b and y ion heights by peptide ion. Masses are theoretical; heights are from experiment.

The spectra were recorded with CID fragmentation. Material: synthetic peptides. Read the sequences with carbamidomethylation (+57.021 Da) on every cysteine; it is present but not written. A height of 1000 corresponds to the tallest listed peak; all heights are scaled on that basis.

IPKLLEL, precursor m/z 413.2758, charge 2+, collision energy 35
132.10 (rel. int. 80) y1
211.14 (rel. int. 50) b2
261.14 (rel. int. 30) y2
339.24 (rel. int. 60) b3
347.73 (rel. int. 140) b6++
356.73 (rel. int. 1000) y6++
374.23 (rel. int. 10) y3
452.32 (rel. int. 20) b4
487.31 (rel. int. 10) y4
565.41 (rel. int. 130) b5
615.41 (rel. int. 230) y5
694.45 (rel. int. 340) b6
712.46 (rel. int. 860) y6

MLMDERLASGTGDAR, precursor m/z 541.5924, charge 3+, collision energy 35
245.13 (rel. int. 70) b2
246.16 (rel. int. 70) y2
376.17 (rel. int. 10) b3
418.20 (rel. int. 30) y4
445.22 (rel. int. 20) b7++
480.74 (rel. int. 60) b8++
491.20 (rel. int. 20) b4
502.27 (rel. int. 10) y10++
519.25 (rel. int. 10) y5
566.79 (rel. int. 70) y11++
576.27 (rel. int. 30) y6
603.29 (rel. int. 20) b11++
624.30 (rel. int. 160) y12++
663.31 (rel. int. 70) y7
689.82 (rel. int. 1000) y13++
734.34 (rel. int. 10) y8
746.36 (rel. int. 80) y14++
960.46 (rel. int. 20) b8

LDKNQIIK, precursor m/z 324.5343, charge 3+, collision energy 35
130.60 (rel. int. 20) y2++
147.11 (rel. int. 30) y1
229.12 (rel. int. 40) b2
260.20 (rel. int. 100) y2
300.16 (rel. int. 30) b5++
356.70 (rel. int. 20) b6++
357.21 (rel. int. 30) b3
372.24 (rel. int. 210) y6++
373.28 (rel. int. 60) y3
429.76 (rel. int. 1000) y7++
599.31 (rel. int. 20) b5
615.38 (rel. int. 10) y5

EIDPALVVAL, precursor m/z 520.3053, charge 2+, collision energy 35
203.14 (rel. int. 218) y2
243.13 (rel. int. 26) b2
302.21 (rel. int. 487) y3
358.16 (rel. int. 38) b3
401.28 (rel. int. 475) y4
455.21 (rel. int. 423) b4
514.36 (rel. int. 38) y5
526.25 (rel. int. 26) b5
639.33 (rel. int. 487) b6
682.45 (rel. int. 77) y7
738.40 (rel. int. 1000) b7
837.47 (rel. int. 487) b8
908.51 (rel. int. 282) b9

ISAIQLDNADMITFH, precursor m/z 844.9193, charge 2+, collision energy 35
272.16 (rel. int. 50) b3
303.15 (rel. int. 40) y2
385.24 (rel. int. 110) b4
404.19 (rel. int. 410) y3
513.30 (rel. int. 180) b5
517.28 (rel. int. 190) y4
626.39 (rel. int. 170) b6
648.32 (rel. int. 190) y5
652.80 (rel. int. 100) y11++
709.34 (rel. int. 200) y12++
741.41 (rel. int. 160) b7
744.86 (rel. int. 90) y13++
763.34 (rel. int. 310) y6
788.38 (rel. int. 60) y14++
834.38 (rel. int. 90) y7
855.46 (rel. int. 30) b8
926.49 (rel. int. 90) b9
948.42 (rel. int. 340) y8
1041.52 (rel. int. 120) b10
1063.45 (rel. int. 1000) y9
1172.56 (rel. int. 130) b11
1176.54 (rel. int. 850) y10
1285.65 (rel. int. 260) b12
1304.59 (rel. int. 490) y11
1386.69 (rel. int. 30) b13
1417.68 (rel. int. 40) y12
1488.72 (rel. int. 20) y13
1533.76 (rel. int. 30) b14